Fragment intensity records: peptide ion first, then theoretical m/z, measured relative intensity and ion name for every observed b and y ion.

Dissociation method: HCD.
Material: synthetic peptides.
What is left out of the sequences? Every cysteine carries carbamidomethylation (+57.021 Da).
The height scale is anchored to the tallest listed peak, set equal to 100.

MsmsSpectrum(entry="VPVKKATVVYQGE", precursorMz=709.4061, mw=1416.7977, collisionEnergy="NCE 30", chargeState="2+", peaks=[(148.06,14,"y1+"),(197.13,43,"b2+"),(205.08,29,"y2+"),(333.14,57,"y3+"),(412.27,29,"b8++"),(461.81,14,"b9++"),(496.20,43,"y4+"),(543.34,29,"b10++"),(607.37,71,"b11++"),(623.42,14,"b6+"),(635.88,29,"b12++"),(659.87,57,"y12++"),(724.47,29,"b7+"),(823.54,57,"b8+"),(922.61,100,"b9+"),(1085.67,43,"b10+"),(1122.62,14,"y10+")])

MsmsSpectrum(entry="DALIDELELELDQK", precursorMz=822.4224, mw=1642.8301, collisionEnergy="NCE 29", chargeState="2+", peaks=[(147.11,10,"y1+"),(187.07,33,"b2+"),(275.17,10,"y2+"),(300.16,100,"b3+"),(390.20,27,"y3+"),(413.24,9,"b4+"),(503.28,21,"y4+"),(528.27,6,"b5+"),(632.33,28,"y5+"),(657.31,8,"b6+"),(745.41,26,"y6+"),(874.45,39,"y7+"),(987.54,31,"y8+"),(1116.58,19,"y9+"),(1231.61,89,"y10+"),(1344.69,26,"y11+")])

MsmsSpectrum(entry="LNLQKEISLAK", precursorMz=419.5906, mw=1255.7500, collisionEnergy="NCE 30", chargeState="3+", peaks=[(147.11,83,"y1+"),(209.64,4,"y4++"),(218.15,73,"y2+"),(228.13,82,"b2+"),(331.23,24,"y3+"),(341.22,12,"b3+"),(394.75,19,"y7++"),(418.27,90,"y4+"),(458.78,14,"y8++"),(515.32,54,"y9++"),(520.31,21,"b9++"),(531.35,42,"y5+"),(572.34,100,"y10++"),(660.39,59,"y6+"),(726.41,20,"b6+"),(788.49,93,"y7+"),(916.55,30,"y8+")])

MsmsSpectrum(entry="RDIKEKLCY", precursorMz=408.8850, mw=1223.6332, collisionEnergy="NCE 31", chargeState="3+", peaks=[(182.08,17,"y1+"),(272.14,100,"b2+"),(321.68,3,"b5++"),(342.11,11,"y2+"),(385.22,14,"b3+"),(385.73,7,"b6++"),(420.72,9,"y6++"),(442.27,8,"b7++"),(455.20,3,"y3+"),(477.26,7,"y7++"),(513.31,4,"b4+"),(522.29,9,"b8++"),(583.29,4,"y4+"),(642.36,3,"b5+"),(712.33,14,"y5+"),(770.45,2,"b6+"),(840.43,7,"y6+")])

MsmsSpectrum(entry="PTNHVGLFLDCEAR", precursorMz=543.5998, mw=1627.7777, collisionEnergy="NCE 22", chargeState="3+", peaks=[(175.12,2,"y1+"),(246.16,9,"y2+"),(268.12,3,"y4++"),(275.14,10,"b5++"),(303.65,8,"b6++"),(325.63,12,"y5++"),(360.20,29,"b7++"),(375.20,8,"y3+"),(382.17,23,"y6++"),(433.73,50,"b8++"),(450.21,11,"b4+"),(455.71,20,"y7++"),(490.27,28,"b9++"),(512.25,3,"y8++"),(535.23,31,"y4+"),(547.79,34,"b10++"),(549.28,7,"b5+"),(590.29,6,"y10++"),(606.30,7,"b6+"),(627.80,4,"b11++"),(650.26,100,"y5+"),(692.32,3,"b12++"),(715.85,7,"y12++"),(719.38,36,"b7+"),(727.84,2,"b13++"),(763.34,53,"y6+"),(766.37,11,"y13++"),(866.45,41,"b8+"),(910.41,23,"y7+"),(979.54,6,"b9+"),(1023.49,3,"y8+"),(1080.51,10,"y9+"),(1094.56,3,"b10+")])

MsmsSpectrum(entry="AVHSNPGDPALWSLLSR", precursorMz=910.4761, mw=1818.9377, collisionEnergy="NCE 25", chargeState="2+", peaks=[(175.12,3,"y1+"),(262.15,3,"y2+"),(308.17,29,"b3+"),(375.24,3,"y3+"),(395.20,22,"b4+"),(509.25,61,"b5+"),(575.35,12,"y5+"),(761.43,9,"y6+"),(778.35,51,"b8+"),(825.42,92,"y15++"),(1042.60,78,"y9+"),(1059.52,8,"b11+"),(1214.65,4,"y11+"),(1245.60,5,"b12+"),(1311.71,100,"y12+"),(1425.75,22,"y13+"),(1512.78,26,"y14+")])

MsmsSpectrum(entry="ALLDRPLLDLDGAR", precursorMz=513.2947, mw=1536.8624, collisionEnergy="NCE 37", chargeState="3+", peaks=[(175.12,15,"y1+"),(185.13,21,"b2+"),(303.18,63,"y3+"),(418.20,14,"y4+"),(485.27,3,"y9++"),(531.29,27,"y5+"),(563.32,31,"y10++"),(569.34,3,"b5+"),(620.84,23,"y11++"),(646.32,18,"y6+"),(677.38,100,"y12++"),(733.92,8,"y13++"),(759.40,7,"y7+"),(779.48,6,"b7+"),(872.48,3,"y8+"),(969.54,20,"y9+"),(1007.59,5,"b9+")])

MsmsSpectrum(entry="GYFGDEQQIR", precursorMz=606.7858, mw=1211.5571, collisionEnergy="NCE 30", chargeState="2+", peaks=[(175.12,12,"y1+"),(221.09,21,"b2+"),(288.20,7,"y2+"),(368.16,4,"b3+"),(416.26,9,"y3+"),(425.18,2,"b4+"),(496.74,25,"y8++"),(544.32,16,"y4+"),(673.36,22,"y5+"),(788.39,24,"y6+"),(845.41,100,"y7+"),(992.48,48,"y8+")])